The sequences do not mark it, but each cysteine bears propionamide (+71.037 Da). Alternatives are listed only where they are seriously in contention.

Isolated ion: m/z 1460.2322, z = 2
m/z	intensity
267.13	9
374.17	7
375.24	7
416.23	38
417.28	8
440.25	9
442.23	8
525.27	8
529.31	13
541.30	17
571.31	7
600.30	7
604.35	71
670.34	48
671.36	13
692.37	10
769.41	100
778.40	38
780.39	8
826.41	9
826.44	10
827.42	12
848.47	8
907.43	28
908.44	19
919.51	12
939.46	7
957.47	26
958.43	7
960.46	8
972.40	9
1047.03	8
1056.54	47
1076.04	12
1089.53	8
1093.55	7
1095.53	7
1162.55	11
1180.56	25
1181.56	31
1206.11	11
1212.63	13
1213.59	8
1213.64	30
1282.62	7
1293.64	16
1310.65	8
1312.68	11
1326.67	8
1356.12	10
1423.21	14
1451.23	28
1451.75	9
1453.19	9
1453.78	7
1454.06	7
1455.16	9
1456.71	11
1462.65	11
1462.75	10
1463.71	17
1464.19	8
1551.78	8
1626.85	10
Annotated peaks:
AEQL internal 442.23
b5 541.30
y6 604.35
b6 670.34
b7 769.41
y7 778.40
b8 826.44
y8 907.43
b9-H2O 939.46
b9 957.47
b10 1056.54
y21++ 1076.04
y10 1093.55
b11-H2O 1095.53
y11-H2O 1162.55
y11 1180.56
y23-NH3++ 1181.56
b12 1212.63
y12 1293.64
y25++ 1310.65
prec-H2O++ 1451.23
b14 1456.71
Possible peptides: {"VAEQLEVGMVGVN[+0.9840]EGLISSVECPFGGVK": "65%", "VAEQLEVGMVGVNEGLISSVECPFGGVK picked at isotope +1": "15%"}
Protein match: Succinate-semialdehyde dehydrogenase, mitochondrial (ALDH5A1, P51649) | Residues: 481-508 | Organism: Homo sapiens

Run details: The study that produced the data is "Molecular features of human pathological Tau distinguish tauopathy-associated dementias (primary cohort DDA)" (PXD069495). Biological source: Homo sapiens. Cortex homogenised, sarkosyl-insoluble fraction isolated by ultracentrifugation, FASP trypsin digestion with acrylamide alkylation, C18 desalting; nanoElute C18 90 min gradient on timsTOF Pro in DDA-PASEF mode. Enzyme used for proteolysis: trypsin. Source instrument: timsTOF Pro.